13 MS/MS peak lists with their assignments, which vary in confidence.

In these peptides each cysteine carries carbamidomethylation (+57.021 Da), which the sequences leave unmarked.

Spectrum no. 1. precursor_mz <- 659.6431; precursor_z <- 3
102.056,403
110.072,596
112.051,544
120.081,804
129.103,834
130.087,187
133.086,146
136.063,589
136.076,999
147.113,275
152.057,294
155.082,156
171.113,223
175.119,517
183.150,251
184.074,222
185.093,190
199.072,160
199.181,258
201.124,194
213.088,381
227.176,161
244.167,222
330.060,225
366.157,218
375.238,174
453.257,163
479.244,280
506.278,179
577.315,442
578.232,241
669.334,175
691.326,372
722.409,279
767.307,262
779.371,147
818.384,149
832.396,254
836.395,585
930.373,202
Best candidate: NRS(+79.97)ISEYIPDPMHIPK - 75% / NRSIS(+79.97)EYIPDPMHIPK - 15%
Positional isomers that this scan does not fully resolve.
Protein's organism: Neurospora crassa
Annotated peaks (best match):
| m/z | ion |
|---|---|
| 102.056 | immonium E |
| 110.072 | immonium H |
| 129.103 | y1-H2O |
| 130.087 | y1-NH3 |
| 136.076 | immonium Y |
| 147.113 | y1 |
| 244.167 | y2 |
| 366.157 | int(PMH) |
| 453.257 | b4-H3PO4 |
| 479.244 | int(PMHI) |
| 669.334 | b6-H3PO4 |
| 691.326 | int(PDPMHI) |
| 722.409 | y6 |
| 767.307 | b6 |
| 832.396 | b7-H3PO4 |
| 930.373 | b7 |

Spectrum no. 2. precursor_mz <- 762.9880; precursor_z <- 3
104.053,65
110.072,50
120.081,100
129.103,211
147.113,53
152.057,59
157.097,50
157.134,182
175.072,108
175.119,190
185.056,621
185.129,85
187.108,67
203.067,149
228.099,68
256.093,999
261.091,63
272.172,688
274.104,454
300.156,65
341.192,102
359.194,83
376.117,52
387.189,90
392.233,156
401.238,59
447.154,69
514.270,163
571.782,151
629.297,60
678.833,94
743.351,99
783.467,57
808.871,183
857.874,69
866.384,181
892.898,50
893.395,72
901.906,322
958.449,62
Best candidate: DSAIADMEVDDEDGTRKS(+79.97)PR - 98%
Elemental formula: C87H144N27O41PS
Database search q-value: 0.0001
Protein's organism: Neurospora crassa
Annotated peaks:
| m/z | ion |
|---|---|
| 104.053 | immonium M |
| 157.134 | int(AI-CO) |
| 175.072 | a2 |
| 175.119 | y1 |
| 185.056 | b2-H2O |
| 185.129 | int(AI) |
| 203.067 | b2 |
| 256.093 | b3-H2O |
| 261.091 | int(ME) |
| 272.172 | y2 |
| 274.104 | b3 |
| 300.156 | int(IAD) |
| 341.192 | y3-H3PO4 |
| 359.194 | a4 |
| 376.117 | int(DME) |
| 387.189 | b4 |
| 392.233 | y7-H3PO4++ |
| 447.154 | int(ADME) |
| 514.270 | y9-H3PO4++ |
| 571.782 | y10-H3PO4++ |
| 629.297 | y11-H3PO4++ |
| 678.833 | y12-H3PO4++ |
| 743.351 | y13-H3PO4++ |
| 783.467 | y7-H3PO4 |
| 808.871 | y14-H3PO4++ |
| 866.384 | y15-H3PO4++ |
| 901.906 | y16-H3PO4++ |
| 958.449 | y17-H3PO4++ |

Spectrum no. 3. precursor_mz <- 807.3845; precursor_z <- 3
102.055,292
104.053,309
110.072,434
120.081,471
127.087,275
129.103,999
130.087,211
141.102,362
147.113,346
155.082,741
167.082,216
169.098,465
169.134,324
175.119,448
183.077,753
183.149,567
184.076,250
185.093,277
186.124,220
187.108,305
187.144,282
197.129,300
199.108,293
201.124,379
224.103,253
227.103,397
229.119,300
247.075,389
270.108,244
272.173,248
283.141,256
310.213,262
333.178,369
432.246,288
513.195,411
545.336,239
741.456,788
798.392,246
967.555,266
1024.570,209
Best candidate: MDEPVRS(+79.97)IEGTTGPEPVLVGEK - 60% / MDEPVRSIEGT(+79.97)TGPEPVLVGEK - 20% / MDEPVRSIEGTT(+79.97)GPEPVLVGEK - 10%
Positional isomers that this scan does not fully resolve.
Protein's organism: Neurospora crassa
Annotated peaks (best match):
| m/z | ion |
|---|---|
| 102.055 | immonium E |
| 104.053 | immonium M |
| 129.103 | y1-H2O |
| 130.087 | y1-NH3 |
| 147.113 | y1 |
| 247.075 | b2 |
| 310.213 | int(PVL) |
| 333.178 | y3 |
| 432.246 | y4 |
| 545.336 | y5 |
| 741.456 | y7 |
| 967.555 | y9 |
| 1024.570 | y10 |

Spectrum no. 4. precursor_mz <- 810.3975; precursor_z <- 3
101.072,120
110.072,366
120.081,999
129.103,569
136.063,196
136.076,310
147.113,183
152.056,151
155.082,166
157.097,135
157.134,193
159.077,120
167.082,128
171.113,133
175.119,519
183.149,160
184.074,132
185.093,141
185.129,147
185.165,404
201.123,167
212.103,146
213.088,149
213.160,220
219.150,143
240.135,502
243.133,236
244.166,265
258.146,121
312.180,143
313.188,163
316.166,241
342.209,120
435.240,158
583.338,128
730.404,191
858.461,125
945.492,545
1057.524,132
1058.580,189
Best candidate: GTVLEVLGTAFSVGCQVDGKS(+79.97)PK - 80% / GTVLEVLGTAFS(+79.97)VGCQVDGKSPK - 5%
Positional isomers that this scan does not fully resolve.
Protein's organism: Neurospora crassa
Annotated peaks (best match):
| m/z | ion |
|---|---|
| 101.072 | immonium Q |
| 120.081 | immonium F |
| 129.103 | y1-H2O |
| 147.113 | y1 |
| 157.097 | y3-H3PO4++ |
| 159.077 | b2 |
| 240.135 | b3-H2O |
| 244.166 | y2 |
| 258.146 | b3 |
| 313.188 | y3-H3PO4 |
| 1057.524 | y10-H3PO4 |

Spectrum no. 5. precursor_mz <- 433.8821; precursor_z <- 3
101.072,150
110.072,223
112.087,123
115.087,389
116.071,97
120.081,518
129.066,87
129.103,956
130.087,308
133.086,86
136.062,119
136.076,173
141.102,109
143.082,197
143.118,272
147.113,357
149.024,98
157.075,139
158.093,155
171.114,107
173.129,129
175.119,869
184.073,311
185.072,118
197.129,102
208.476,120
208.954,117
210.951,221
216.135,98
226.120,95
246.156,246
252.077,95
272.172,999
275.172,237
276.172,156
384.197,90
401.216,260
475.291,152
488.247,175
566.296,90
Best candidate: KSKS(+79.97)DAQSIGAK - 70% / KSKSDAQS(+79.97)IGAK - 10% / KS(+79.97)KSDAQSIGAK - 5%
Positional isomers that this scan does not fully resolve.
Protein's organism: Neurospora crassa
Annotated peaks (best match):
| m/z | ion |
|---|---|
| 101.072 | immonium Q |
| 129.103 | y1-H2O |
| 130.087 | y1-NH3 |
| 147.113 | y1 |
| 216.135 | b2 |
| 275.172 | y3 |
| 401.216 | precursor-H3PO4+++ |
| 475.291 | y5 |

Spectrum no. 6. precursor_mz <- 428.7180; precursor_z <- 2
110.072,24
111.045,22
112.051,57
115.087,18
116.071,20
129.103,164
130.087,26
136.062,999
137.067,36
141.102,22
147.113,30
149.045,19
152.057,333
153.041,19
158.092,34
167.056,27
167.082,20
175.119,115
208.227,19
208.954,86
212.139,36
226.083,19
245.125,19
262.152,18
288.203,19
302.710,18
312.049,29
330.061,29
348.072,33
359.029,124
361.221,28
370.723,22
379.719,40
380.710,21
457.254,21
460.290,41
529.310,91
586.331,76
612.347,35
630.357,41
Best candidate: KTS(+79.97)VVSR - 75% / KT(+79.97)SVVSR - 15%
Positional isomers that this scan does not fully resolve.
Protein's organism: Neurospora crassa
Annotated peaks (best match):
| m/z | ion |
|---|---|
| 158.092 | y1-NH3 |
| 175.119 | y1 |
| 212.139 | b2-H2O |
| 245.125 | y2-NH3 |
| 262.152 | y2 |
| 361.221 | y3 |
| 460.290 | y4 |
| 529.310 | y5-H3PO4 |
| 630.357 | y6-H3PO4 |

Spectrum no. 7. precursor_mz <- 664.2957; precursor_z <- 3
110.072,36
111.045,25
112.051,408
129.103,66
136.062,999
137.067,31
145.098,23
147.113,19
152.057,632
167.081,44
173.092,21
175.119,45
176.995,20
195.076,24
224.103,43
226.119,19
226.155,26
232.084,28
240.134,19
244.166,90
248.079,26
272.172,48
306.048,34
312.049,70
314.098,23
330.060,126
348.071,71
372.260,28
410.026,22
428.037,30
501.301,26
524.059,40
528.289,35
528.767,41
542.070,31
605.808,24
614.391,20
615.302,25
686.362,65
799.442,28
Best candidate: SS(+79.97)PTSTNGHNEISAPQQR - 30% / S(+79.97)SPTSTNGHNEISAPQQR - 20% / SSPTS(+79.97)TNGHNEISAPQQR - 5%
Positional isomers that this scan does not fully resolve.
Annotated peaks (best match):
| m/z | ion |
|---|---|
| 110.072 | immonium H |
| 175.119 | y1 |
| 528.289 | y4 |
| 686.362 | y6 |
| 799.442 | y7 |

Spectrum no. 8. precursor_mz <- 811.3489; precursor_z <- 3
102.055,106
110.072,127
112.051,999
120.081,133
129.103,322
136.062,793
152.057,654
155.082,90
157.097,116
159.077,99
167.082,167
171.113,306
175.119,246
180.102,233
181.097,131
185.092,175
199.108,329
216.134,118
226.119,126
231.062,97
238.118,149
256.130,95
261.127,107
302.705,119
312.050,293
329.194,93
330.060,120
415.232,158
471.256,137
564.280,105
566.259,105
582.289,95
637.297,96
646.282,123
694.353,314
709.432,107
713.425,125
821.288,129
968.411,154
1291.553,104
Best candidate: KSEMY(+79.97)YGSPAAATSSSSSSATGPK - 10% / KSEMYY(+79.97)GSPAAATSSSSSSATGPK - 10% / KSEMYYGS(+79.97)PAAATSSSSSSATGPK - 5% / KSEMYYGSPAAATSSSSSSAT(+79.97)GPK - 5%
Positional isomers that this scan does not fully resolve.
Annotated peaks (best match):
| m/z | ion |
|---|---|
| 102.055 | immonium E |
| 129.103 | y1-H2O |
| 199.108 | b2-NH3 |
| 216.134 | b2 |

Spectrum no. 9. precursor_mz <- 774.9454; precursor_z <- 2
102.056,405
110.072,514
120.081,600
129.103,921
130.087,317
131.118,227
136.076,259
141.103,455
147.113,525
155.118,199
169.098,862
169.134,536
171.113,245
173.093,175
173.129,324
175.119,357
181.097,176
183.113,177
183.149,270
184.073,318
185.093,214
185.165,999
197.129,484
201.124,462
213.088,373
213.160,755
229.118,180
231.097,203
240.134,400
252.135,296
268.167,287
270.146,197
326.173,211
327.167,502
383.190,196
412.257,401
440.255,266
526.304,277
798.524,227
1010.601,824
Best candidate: VILCTGQVYAALLK - 60%
Annotated peaks:
| m/z | ion |
|---|---|
| 129.103 | y1-H2O |
| 130.087 | y1-NH3 |
| 136.076 | immonium Y |
| 147.113 | y1 |
| 185.165 | a2 |
| 213.160 | b2 |

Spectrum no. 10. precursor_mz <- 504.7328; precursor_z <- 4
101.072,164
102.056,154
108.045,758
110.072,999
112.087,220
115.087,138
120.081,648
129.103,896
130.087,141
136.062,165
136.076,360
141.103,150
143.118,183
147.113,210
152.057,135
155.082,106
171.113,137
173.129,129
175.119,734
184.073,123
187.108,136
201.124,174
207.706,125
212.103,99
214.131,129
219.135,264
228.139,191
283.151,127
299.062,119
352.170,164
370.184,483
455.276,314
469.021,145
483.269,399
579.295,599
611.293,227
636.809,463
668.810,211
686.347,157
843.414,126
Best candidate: RGS(+79.97)SIVDGTRPHSTM(+15.99)YR - 65% / RGSS(+79.97)IVDGTRPHSTM(+15.99)YR - 25%
Positional isomers that this scan does not fully resolve.
Protein's organism: Neurospora crassa
Annotated peaks (best match):
| m/z | ion |
|---|---|
| 110.072 | immonium H |
| 112.087 | immonium R-NH3 |
| 136.076 | immonium Y |
| 175.119 | y1 |
| 214.131 | b2 |
| 283.151 | b3-H3PO4 |
| 370.184 | b4-H3PO4 |
| 483.269 | b5-H3PO4 |
| 579.295 | y10-CH4SO++ |
| 611.293 | y10++ |
| 636.809 | y11-CH4SO++ |
| 668.810 | y11++ |
| 843.414 | y7-CH4SO |

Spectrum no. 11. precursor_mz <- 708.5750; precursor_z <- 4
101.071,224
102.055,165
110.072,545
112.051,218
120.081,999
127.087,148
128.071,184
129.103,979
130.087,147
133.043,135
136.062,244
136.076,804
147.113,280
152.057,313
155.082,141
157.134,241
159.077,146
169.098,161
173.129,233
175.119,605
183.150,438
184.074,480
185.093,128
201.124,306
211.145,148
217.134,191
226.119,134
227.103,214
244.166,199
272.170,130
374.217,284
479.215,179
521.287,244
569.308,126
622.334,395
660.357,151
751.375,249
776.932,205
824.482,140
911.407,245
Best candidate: KS(+79.97)GEGKPISIYYGSNTGTCETFAQR - 40% / KSGEGKPIS(+79.97)IYYGSNTGTCETFAQR - 10% / KSGEGKPISIY(+79.97)YGSNTGTCETFAQR - 10% / KSGEGKPISIYY(+79.97)GSNTGTCETFAQR - 10%
Positional isomers that this scan does not fully resolve.
Annotated peaks (best match):
| m/z | ion |
|---|---|
| 101.071 | immonium Q |
| 102.055 | immonium E |
| 120.081 | immonium F |
| 133.043 | immonium C(cam) |
| 136.076 | immonium Y |
| 175.119 | y1 |
| 374.217 | y3 |
| 521.287 | y4 |
| 569.308 | b6-H3PO4 |
| 622.334 | y5 |
| 751.375 | y6 |
| 911.407 | y7 |

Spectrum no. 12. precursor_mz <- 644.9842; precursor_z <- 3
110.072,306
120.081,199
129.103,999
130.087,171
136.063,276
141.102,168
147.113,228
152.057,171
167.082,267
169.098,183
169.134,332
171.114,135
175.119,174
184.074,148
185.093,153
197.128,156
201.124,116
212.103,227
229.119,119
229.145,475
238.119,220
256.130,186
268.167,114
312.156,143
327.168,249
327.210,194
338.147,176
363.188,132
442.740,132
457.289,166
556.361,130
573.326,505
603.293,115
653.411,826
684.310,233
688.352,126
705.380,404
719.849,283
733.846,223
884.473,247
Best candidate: KSRPQSS(+79.97)PTPVDPLSEK - 50% / KSRPQSSPT(+79.97)PVDPLSEK - 25% / KSRPQS(+79.97)SPTPVDPLSEK - 10% / KS(+79.97)RPQSSPTPVDPLSEK - 10%
Positional isomers that this scan does not fully resolve.
Protein's organism: Neurospora crassa
Annotated peaks (best match):
| m/z | ion |
|---|---|
| 129.103 | y1-H2O |
| 130.087 | y1-NH3 |
| 147.113 | y1 |
| 363.188 | y3 |
| 442.740 | y8++ |
| 573.326 | y5 |
| 688.352 | y6 |
| 884.473 | y8 |

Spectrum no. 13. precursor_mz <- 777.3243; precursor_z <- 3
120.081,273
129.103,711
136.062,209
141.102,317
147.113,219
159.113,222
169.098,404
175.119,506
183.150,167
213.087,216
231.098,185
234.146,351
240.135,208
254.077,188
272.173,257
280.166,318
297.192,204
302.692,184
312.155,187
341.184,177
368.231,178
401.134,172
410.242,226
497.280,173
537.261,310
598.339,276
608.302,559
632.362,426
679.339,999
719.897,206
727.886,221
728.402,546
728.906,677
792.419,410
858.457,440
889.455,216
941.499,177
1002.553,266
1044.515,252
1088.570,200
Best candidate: (+42.01)-SSS(+79.97)DFETERS(+79.97)PLLAASTSSR - 30% / (+42.01)-SS(+79.97)SDFETERS(+79.97)PLLAASTSSR - 20% / (+42.01)-S(+79.97)SSDFETERS(+79.97)PLLAASTSSR - 20% / (+42.01)-SSSDFET(+79.97)ERS(+79.97)PLLAASTSSR - 5%
Positional isomers that this scan does not fully resolve.
Annotated peaks (best match):
| m/z | ion |
|---|---|
| 120.081 | immonium F |
| 175.119 | y1 |
| 401.134 | b4-H3PO4 |
| 537.261 | y5 |
| 608.302 | y6 |
| 679.339 | y7 |
| 792.419 | y8 |
| 1002.553 | y10 |

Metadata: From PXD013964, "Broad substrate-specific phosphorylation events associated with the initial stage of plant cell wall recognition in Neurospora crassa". Organism(s): Neurospora crassa. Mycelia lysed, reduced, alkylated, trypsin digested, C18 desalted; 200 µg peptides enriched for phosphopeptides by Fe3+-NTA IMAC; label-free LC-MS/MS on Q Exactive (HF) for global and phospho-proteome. Digested with trypsin.